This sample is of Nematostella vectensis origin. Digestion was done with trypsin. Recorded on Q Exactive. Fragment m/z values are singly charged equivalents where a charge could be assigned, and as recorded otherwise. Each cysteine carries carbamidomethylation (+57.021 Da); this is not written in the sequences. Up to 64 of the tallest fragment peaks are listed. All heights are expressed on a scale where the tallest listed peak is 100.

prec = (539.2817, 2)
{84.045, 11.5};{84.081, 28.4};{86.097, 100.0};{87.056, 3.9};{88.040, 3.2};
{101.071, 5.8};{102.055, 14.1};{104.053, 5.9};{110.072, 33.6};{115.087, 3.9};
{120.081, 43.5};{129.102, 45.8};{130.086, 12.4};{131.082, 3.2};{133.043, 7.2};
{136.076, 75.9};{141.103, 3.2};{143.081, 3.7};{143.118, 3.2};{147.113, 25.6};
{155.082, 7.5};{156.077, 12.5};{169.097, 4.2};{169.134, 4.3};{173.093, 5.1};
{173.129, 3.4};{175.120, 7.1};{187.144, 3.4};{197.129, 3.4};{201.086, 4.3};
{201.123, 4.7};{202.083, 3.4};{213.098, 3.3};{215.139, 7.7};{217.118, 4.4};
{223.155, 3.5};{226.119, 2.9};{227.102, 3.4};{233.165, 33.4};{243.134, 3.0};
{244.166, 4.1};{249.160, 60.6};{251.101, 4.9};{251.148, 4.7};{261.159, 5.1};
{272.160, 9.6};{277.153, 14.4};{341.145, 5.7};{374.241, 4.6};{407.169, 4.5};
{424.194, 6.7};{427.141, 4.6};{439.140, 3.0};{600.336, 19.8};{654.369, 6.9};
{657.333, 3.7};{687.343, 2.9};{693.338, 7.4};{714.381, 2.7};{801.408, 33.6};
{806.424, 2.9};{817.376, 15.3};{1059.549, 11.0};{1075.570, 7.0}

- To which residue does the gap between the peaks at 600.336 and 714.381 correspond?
  Between the peaks lies a gap of 114.045, matching asparagine (N), for which the residue mass is 114.043.

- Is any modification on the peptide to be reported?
  No modifications to list.

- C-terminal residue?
  Lysine, i.e. K.

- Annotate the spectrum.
  147.113 [y1], 374.241 [y3], 600.336 [y5], 714.381 [y6], 801.408 [y7], 277.153 [b2], 129.102 [y1-H2O], 130.086 [y1-NH3], 249.160 [a2], 173.129 [internal IS-CO], 201.123 [internal IS], 202.083 [internal SN], 227.102 [internal PE], 341.145 [internal NPE], 84.045 [immonium E-H2O], 84.081 [immonium K-NH3], 86.097 [immonium L/I], 87.056 [immonium N], 102.055 [immonium E], 136.076 [immonium Y]

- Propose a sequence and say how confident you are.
  YISNPENLK
Assignment confidence: 99%

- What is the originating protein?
  Mo25-like protein (NEMVEDRAFT_v1g185991, A7S5R7), residues 248 to 256.

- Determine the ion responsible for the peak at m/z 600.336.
  The peak at m/z 600.336 belongs to y5, i.e. the last 5 residues (PENLK), charge 1+.